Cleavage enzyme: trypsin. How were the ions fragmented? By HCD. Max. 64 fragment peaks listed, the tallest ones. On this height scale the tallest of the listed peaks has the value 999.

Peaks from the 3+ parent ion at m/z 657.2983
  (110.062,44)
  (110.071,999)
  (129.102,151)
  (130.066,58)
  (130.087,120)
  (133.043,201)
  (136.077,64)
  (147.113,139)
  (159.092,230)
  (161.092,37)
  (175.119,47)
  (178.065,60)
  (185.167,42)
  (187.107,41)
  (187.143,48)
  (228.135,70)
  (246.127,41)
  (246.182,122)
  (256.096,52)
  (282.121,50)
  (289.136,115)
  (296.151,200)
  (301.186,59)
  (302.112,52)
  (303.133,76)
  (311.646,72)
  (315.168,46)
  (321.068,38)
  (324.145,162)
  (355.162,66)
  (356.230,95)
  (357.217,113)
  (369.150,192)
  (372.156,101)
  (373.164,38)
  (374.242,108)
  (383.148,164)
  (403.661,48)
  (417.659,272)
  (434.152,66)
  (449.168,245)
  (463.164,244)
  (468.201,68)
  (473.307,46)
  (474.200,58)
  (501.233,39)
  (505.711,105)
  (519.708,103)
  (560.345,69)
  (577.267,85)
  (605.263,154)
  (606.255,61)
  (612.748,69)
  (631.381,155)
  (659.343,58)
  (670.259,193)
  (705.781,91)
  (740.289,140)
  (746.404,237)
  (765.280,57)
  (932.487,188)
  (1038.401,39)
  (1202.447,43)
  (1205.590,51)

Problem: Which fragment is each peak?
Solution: 110.071: Imm-H, 463.164: b7++, 746.404: y7, 159.092: Imm-W, 133.043: Imm-C(cam), 296.151: a2, 670.259: b10++, 932.487: y8, 383.148: b6++, 324.145: b2, 631.381: y6, 605.263: b5, 129.102: y1-H2O, 740.289: b12-H2O++, 147.113: y1, 246.182: y2, 130.087: y1-NH3, 357.217: y3-NH3, 374.242: y3, 519.708: b8++, 356.230: y3-H2O, 705.781: b11++, 577.267: a5, 303.133: b5++, 228.135: internal VQ, 612.748: b9++, 560.345: y5, 468.201: b4, 434.152: internal C[+57.0215]C[+57.0215]L, 765.280: b6, 302.112: internal WD, 1205.590: y10, 282.121: internal SGH, 315.168: internal SVQ, 473.307: y4, 187.107: internal SV, 1038.401: b8, 321.068: internal C[+57.0215]C[+57.0215]

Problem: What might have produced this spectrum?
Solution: HWSGHC[+57.0215]C[+57.0215]LWDASVQVK - 0.99

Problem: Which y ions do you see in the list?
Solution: y1, y2, y3, y4, y5, y6, y7, y8 and y10.